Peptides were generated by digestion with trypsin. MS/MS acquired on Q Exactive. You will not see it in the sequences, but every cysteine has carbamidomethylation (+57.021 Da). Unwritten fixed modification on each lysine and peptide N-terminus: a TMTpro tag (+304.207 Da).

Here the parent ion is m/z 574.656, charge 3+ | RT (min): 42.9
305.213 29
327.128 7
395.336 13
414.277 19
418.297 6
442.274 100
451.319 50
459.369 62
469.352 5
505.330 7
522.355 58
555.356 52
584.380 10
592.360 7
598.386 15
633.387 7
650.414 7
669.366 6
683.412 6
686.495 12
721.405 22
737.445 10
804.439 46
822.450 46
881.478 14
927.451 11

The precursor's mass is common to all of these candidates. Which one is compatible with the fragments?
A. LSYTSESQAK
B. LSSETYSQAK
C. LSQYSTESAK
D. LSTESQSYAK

The answer is LSSETYSQAK, option B. Matching b and y ions: 6 for A, 9 for B, 5 for C and 5 for D.

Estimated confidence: confident
Peak identities:
y2 522.355
y1 451.319
b5 822.450
b5-H2O 804.439
tag ion 305.213
b4 721.405
y4 737.445
y3 650.414
b3 592.360
b2 505.330
y3-NH3 633.387
b1 418.297